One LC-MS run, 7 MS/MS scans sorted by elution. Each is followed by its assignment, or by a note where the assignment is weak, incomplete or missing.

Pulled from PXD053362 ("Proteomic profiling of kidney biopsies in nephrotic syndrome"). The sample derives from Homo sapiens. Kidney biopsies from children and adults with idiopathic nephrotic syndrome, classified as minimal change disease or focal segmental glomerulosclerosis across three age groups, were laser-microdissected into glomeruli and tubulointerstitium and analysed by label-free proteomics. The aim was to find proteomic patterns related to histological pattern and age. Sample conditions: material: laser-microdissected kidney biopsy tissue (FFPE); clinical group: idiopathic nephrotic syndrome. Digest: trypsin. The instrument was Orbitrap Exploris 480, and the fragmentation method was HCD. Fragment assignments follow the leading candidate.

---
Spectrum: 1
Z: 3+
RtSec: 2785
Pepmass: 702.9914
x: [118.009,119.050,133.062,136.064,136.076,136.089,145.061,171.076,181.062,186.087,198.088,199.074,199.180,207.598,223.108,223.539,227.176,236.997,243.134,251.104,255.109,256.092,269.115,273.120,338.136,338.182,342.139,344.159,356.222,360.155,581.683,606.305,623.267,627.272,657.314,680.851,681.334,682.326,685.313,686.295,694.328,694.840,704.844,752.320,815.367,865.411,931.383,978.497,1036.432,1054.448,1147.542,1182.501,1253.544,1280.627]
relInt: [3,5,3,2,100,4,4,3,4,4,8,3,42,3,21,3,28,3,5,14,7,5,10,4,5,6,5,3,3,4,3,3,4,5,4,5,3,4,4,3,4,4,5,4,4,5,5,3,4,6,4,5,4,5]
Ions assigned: 269.12 = y2, 227.18 = b2, 356.22 = b3, 657.31 = b6, 865.41 = b8, 978.50 = b9, 1280.63 = b12, 704.84 = b13^2+, 251.10 = y2-18, 338.14 = y3-18, 199.18 = a2, 145.06 = SG internal, 186.09 = GQ internal, 243.13 = LE internal, 255.11 = SGQ-18 internal, 273.12 = SGQ internal, 338.18 = HLS internal, 344.16 = SQQ internal, 360.16 = SGQS internal, 136.08 = imm. Y
Suggested sequence: LLEGEDAHLSSQQASGQSYS - 90%
Mods: none; Precursor mass error: +1.1 ppm; Bonds covered: 8 of 19; Protein: Keratin, type I cytoskeletal 16 (KRT16, P08779)

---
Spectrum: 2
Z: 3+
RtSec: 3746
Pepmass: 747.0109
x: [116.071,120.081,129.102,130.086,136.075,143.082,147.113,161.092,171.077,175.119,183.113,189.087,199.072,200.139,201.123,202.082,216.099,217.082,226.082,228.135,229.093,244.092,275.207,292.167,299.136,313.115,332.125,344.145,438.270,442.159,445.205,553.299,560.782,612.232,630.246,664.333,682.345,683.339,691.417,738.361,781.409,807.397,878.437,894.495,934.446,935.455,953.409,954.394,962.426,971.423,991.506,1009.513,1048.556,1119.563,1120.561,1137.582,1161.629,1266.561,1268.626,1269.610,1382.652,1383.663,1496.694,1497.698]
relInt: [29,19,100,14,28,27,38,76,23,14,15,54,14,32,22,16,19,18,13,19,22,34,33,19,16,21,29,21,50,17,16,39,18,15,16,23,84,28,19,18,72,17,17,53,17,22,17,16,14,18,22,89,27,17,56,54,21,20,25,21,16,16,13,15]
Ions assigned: 147.11 = y1, 275.21 = y2, 438.27 = y3, 553.30 = y4, 682.35 = y5, 781.41 = y6, 894.50 = y7, 1009.51 = y8, 1137.58 = y9, 1268.63 = y10, 1382.65 = y11, 1496.69 = y12, 189.09 = b2, 630.25 = b6, 971.42 = b9, 129.10 = y1-18, 130.09 = y1-17, 664.33 = y5-18, 991.51 = y8-18, 1119.56 = y9-18, 1120.56 = y9-17, 560.78 = y9-17^2+, 171.08 = b2-18, 299.14 = b3-18, 612.23 = b6-18, 953.41 = b9-18, 954.39 = b9-17, 161.09 = a2, 199.07 = SE-18 internal, 200.14 = LN-28 internal, 216.10 = SQ internal, 217.08 = SE internal, 226.08 = QN[-17.0265] internal, 228.14 = LN internal, 229.09 = NN internal, 244.09 = QD internal, 292.17 = YK internal, 313.12 = SQN[-17.0265] internal, 344.15 = VED internal, 442.16 = QN[-17.0265]SE internal, 136.08 = imm. Y, 1383.66 = y11 isotope, 1497.70 = y12 isotope
Suggested sequence: TSQN[-17.0265]SELNNMQDLVEDYKK - 65%

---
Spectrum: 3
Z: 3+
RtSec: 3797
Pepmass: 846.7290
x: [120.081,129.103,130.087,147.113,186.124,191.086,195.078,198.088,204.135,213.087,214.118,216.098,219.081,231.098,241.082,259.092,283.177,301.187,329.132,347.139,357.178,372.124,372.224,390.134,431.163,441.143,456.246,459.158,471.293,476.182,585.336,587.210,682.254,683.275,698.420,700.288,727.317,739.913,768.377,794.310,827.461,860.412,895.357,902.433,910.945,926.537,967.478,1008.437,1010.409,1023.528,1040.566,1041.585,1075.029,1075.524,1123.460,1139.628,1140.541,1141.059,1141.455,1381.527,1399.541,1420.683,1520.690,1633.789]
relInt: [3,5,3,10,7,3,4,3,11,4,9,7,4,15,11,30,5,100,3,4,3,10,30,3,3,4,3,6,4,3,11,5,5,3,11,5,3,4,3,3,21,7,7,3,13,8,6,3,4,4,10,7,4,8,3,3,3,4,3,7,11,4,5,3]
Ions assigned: 147.11 = y1, 204.14 = y2, 301.19 = y3, 372.22 = y4, 471.29 = y5, 585.34 = y6, 698.42 = y7, 827.46 = y8, 926.54 = y9, 1040.57 = y10, 1139.63 = y11, 860.41 = y17^2+, 910.95 = y18^2+, 967.48 = y19^2+, 1075.03 = y21^2+, 1140.54 = y22^2+, 259.09 = b2, 390.13 = b3, 1399.54 = b13, 129.10 = y1-18, 130.09 = y1-17, 186.12 = y2-18, 283.18 = y3-18, 902.43 = y18-17^2+, 241.08 = b2-18, 372.12 = b3-18, 459.16 = b4-18, 587.21 = b5-18, 700.29 = b6-18, 1381.53 = b13-18, 231.10 = a2, 191.09 = MS-28 internal, 198.09 = SQ-18 internal, 214.12 = VN internal, 216.10 = SQ internal, 219.08 = MS internal, 347.14 = MSQ internal, 357.18 = EIN internal, 456.25 = NVEI internal, 476.18 = EMSQ internal, 1075.52 = y21^2+ isotope
Suggested sequence: EEMSQLTGQNSGDVNVEINVAPGK with a sodium ion in place of a proton (+21.982 Da); the site is not settled - 90%
Protein: Keratin, type I cytoskeletal 9 (KRT9, P35527)

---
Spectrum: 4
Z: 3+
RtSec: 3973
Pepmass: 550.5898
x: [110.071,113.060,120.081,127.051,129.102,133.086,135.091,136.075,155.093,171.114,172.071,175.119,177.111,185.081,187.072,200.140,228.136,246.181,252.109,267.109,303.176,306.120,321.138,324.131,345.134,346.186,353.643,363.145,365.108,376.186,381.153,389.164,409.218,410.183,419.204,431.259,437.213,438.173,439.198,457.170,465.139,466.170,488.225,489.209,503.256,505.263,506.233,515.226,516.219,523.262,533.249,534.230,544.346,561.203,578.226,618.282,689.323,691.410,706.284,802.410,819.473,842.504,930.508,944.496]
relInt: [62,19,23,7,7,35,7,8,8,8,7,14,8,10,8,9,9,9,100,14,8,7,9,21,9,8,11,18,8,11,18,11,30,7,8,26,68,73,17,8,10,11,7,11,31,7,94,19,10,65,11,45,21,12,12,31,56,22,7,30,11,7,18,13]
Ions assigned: 175.12 = y1, 303.18 = y2, 503.26 = y4, 618.28 = y5, 689.32 = y6, 802.41 = y7, 944.50 = y9, 465.14 = b4, 578.23 = b5, 706.28 = b6, 561.20 = b5-17
Suggested sequence: QC[+47.9847]ANLQAAIADAEQR - 85%
Mods: trioxidation on C2; Precursor mass error: +0.0 ppm; Bonds covered: 9 of 14

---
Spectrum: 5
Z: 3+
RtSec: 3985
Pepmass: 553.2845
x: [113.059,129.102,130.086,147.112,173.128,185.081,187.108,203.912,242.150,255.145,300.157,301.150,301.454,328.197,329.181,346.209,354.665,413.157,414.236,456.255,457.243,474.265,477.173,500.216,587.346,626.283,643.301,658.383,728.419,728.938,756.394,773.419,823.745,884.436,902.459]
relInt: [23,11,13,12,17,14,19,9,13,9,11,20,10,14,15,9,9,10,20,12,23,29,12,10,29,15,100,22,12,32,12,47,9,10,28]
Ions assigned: 147.11 = y1, 346.21 = y3, 474.27 = y4, 587.35 = y5, 658.38 = y6, 773.42 = y7, 902.46 = y8, 301.15 = b2, 414.24 = b3, 643.30 = b5, 756.39 = b6, 129.10 = y1-18, 130.09 = y1-17, 328.20 = y3-18, 329.18 = y3-17, 456.26 = y4-18, 457.24 = y4-17, 884.44 = y8-18, 626.28 = b5-17, 242.15 = LQ internal, 300.16 = DAL internal
Suggested sequence: NK[+58.0055]LNDLEDALQQAK - 70%

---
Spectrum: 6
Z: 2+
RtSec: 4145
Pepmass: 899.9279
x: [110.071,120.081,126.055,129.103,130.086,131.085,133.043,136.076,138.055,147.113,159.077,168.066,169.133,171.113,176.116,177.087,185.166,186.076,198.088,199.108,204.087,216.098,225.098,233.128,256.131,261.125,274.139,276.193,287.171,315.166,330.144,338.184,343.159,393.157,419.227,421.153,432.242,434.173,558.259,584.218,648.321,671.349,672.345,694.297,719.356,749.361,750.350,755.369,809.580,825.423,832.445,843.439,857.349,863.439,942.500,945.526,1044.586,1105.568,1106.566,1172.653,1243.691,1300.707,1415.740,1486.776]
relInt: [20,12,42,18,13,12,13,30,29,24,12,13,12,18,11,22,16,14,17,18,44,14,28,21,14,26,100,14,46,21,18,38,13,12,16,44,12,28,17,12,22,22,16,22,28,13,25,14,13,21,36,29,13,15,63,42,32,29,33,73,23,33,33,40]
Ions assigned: 177.09 = y2, 274.14 = y3, 434.17 = y4, 694.30 = y6, 857.35 = y7, 225.10 = b2, 338.18 = b3, 558.26 = b5, 671.35 = b6, 843.44 = b8, 942.50 = b9, 1105.57 = b10, 159.08 = y2-18, 256.13 = y3-18, 825.42 = b8-18, 421.15 = PYC[+57.0215] internal, 584.22 = YPYC[+57.0215] internal, 110.07 = imm. H, 133.04 = imm. C(cam), 136.08 = imm. Y, 1106.57 = b10 isotope
Suggested sequence: SHLYGITAVYPYC[+57.0215]PTG - 99%
Mods: carbamidomethylation on C13; Precursor mass error: +0.9 ppm; Bonds covered: 10 of 15; Protein: Nidogen-2 (NID2, Q14112)

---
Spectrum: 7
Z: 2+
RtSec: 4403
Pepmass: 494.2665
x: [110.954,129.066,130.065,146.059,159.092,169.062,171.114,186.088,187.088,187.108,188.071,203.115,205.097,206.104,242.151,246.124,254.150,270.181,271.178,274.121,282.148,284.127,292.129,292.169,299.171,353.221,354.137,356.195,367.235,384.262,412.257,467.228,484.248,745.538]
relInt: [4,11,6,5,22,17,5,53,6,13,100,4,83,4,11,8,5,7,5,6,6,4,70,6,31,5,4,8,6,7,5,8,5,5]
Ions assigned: 205.10 = y1, 292.13 = y2, 186.09 = b2, 299.17 = b3, 484.25 = b5, 187.09 = y1-18, 274.12 = y2-18, 169.06 = b2-17, 282.15 = b3-17, 467.23 = b5-17, 271.18 = a3, 171.11 = GI internal, 187.11 = VS internal, 242.15 = QL internal, 270.18 = GIV internal, 412.26 = LQGI internal, 159.09 = imm. W
Suggested sequence: GQLQGIVSW - 80% / GQLQGLVSW - 15%